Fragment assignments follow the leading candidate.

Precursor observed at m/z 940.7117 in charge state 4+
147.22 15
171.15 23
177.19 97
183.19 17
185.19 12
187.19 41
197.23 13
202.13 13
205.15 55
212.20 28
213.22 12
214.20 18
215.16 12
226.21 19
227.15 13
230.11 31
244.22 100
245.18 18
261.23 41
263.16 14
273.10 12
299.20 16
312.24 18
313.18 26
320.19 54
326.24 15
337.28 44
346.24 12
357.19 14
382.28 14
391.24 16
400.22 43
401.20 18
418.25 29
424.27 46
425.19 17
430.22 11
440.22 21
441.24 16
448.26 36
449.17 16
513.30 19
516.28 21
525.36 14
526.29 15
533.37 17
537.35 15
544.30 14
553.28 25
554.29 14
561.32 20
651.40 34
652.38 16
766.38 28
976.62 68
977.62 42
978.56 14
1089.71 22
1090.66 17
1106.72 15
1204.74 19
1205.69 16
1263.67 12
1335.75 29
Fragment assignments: [(147.22, "y_1 +K"), (261.23, "y_2 +N"), (424.27, "y_3 +Y"), (537.35, "y_4 +I"), (651.40, "y_5 +N"), (326.24, "y_5^2+"), (766.38, "y_6 +D"), (976.62, "y_8 +PI"), (1089.71, "y_9 +L"), (1204.74, "y_10 +D"), (205.15, "b_2 +GF"), (320.19, "b_3 +D"), (448.26, "b_4 +Q"), (561.32, "b_5 +I"), (244.22, "y_2-NH3"), (187.19, "b_2-H2O"), (430.22, "b_4-H2O"), (544.30, "b_5-NH3"), (177.19, "a_2"), (533.37, "a_5"), (425.19, "y_3 13C"), (652.38, "y_5 13C"), (1090.66, "y_9 13C"), (1205.69, "y_10 13C")]
Proposed sequence: GFDQISTQTIGSSNIEQTHFNIHDLPIDNIYNK - near certain, 99%
Formula: C165H251N45O56; Monoisotopic mass: 3758.8176 Da; Bond coverage: 13 of 32; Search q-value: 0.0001

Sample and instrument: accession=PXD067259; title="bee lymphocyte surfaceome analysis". The biological source of the sample is Apis mellifera. Enzymatic digestion was performed using trypsin. These are HCD spectra acquired on Orbitrap Exploris 240. Low-resolution MS/MS; allow 0.5 m/z on fragment masses.